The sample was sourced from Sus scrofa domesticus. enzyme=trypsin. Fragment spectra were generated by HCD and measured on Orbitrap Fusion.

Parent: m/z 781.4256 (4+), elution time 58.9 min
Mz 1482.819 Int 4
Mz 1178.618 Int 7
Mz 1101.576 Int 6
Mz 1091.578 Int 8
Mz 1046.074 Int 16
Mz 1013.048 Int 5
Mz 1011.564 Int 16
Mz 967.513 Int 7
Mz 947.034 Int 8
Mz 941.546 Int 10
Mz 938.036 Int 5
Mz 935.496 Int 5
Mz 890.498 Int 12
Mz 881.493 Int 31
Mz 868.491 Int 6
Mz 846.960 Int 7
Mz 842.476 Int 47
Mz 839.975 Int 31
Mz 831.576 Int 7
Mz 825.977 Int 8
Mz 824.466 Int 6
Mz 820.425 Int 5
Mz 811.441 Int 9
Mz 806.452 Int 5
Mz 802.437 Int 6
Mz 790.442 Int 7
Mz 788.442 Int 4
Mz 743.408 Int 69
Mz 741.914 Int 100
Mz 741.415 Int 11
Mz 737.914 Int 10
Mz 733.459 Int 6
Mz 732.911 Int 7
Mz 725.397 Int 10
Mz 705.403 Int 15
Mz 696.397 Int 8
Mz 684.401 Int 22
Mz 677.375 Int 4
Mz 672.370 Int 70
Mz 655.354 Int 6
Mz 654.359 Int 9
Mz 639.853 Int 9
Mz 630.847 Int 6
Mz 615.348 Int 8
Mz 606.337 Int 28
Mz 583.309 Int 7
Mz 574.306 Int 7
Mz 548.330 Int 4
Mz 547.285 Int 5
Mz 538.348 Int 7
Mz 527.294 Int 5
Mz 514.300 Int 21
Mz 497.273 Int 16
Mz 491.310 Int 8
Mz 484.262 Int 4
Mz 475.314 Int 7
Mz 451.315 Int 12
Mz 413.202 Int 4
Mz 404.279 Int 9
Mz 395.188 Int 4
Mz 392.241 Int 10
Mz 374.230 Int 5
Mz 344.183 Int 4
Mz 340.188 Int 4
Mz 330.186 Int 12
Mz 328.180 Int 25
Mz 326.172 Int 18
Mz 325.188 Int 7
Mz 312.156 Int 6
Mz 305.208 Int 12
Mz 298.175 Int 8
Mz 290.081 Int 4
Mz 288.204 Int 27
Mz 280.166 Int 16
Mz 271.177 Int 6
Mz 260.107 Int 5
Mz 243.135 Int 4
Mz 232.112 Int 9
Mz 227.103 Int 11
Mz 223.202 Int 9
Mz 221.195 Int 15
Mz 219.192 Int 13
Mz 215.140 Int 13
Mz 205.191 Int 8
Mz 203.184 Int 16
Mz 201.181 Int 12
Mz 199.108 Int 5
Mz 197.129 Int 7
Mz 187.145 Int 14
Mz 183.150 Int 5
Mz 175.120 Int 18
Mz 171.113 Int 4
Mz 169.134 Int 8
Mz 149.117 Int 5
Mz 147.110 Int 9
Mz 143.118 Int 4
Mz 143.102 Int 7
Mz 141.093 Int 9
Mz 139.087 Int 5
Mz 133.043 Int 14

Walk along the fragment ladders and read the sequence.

Taking the precursor at m/z 781.4256 with its charge of 4+, we get a neutral mass of 3121.673 Da.

y series, C-terminal end first, starting from the mass of water plus a proton (19.018):
y1 175.120: +156.102 = R
y2 288.204: +113.084 = L/I
y4 514.300: +226.096 = a gap that fits E + P (order open)
y5 615.348: +101.048 = T
y6 672.370: +57.022 = G
y7 743.408: +71.038 = A
y8 842.476: +99.068 = V
y9 941.546: +99.070 = V
y10 1101.576: +160.030 = C(+57.02)
Taking the last y ion from MH+ leaves 2021.10 = a stretch of undetermined residues

b ions: N-terminus first, starting mass one proton (1.007):
b1 392.241: +391.234 = S with the terminal +304.21
b2 491.310: +99.069 = V
b3 606.337: +115.027 = D
b4 705.403: +99.066 = V
b5 806.452: +101.049 = T
b6 935.496: +129.044 = E
b8 1482.819: +547.323 = a gap that fits D + K(+304.21) (order open)

Given the precursor mass, the b ion at 1482.819 and the y ion at 1101.576 break bonds that are 539.29 apart: a stretch of undetermined residues

These steps get as far as [iTRAQ8plex]-SVDVTE{547.323}{539.29}C[Carbamidomethyl]VVAGT{226.096}LR, leaving the gaps open. Any L could be I.

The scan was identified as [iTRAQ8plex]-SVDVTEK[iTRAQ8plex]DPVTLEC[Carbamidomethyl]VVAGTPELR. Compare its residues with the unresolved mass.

547.323: K[iTRAQ8plex]D, 547.327 by calculation
539.29: PVTLE, 539.296 by calculation
226.096: PE, 226.095 by calculation
Peptide mass: 3121.679 Da (calculated).

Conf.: 0.99
Interpreted peaks:
imm(C(cam)): 133.043
int(VA-CO): 143.118
int(PV-CO): 169.134
int(VA): 171.113
y1+: 175.120
int(TL-CO): 187.145
int(PV): 197.129
int(TP): 199.108
int(TL): 215.140
int(PE): 227.103
int(C[Carbamidomethyl]V-CO): 232.112
int(LE): 243.135
int(C[Carbamidomethyl]V): 260.107
y2-NH3+: 271.177
int(PVT-H2O): 280.166
y2+: 288.204
int(EC[Carbamidomethyl]): 290.081
int(PVT): 298.175
int(DPV): 312.156
int(TLE-H2O): 326.172
y6-NH3++: 328.180
int(PEL): 340.188
int(TLE): 344.183
b1+: 392.241
int(DPVT): 413.202
b2+: 491.310
y4-NH3+: 497.273
y4+: 514.300
int(K[iTRAQ8plex]D): 548.330
b3+: 606.337
y5+: 615.348
y6-H2O+: 654.359
y6+: 672.370
int(EK[iTRAQ8plex]D): 677.375
b7++: 684.401
b4+: 705.403
y7-H2O+: 725.397
b8-H2O++: 732.911
b8++: 741.914
y7+: 743.408
b5-H2O+: 788.442
b9++: 790.442
b5+: 806.452
y8-H2O+: 824.466
b10++: 839.975
y8+: 842.476
b11-H2O++: 881.493
b11++: 890.498
b6+: 935.496
b12-H2O++: 938.036
y9+: 941.546
b12++: 947.034
b13++: 1011.564
b14++: 1091.578
y10+: 1101.576
b8+: 1482.819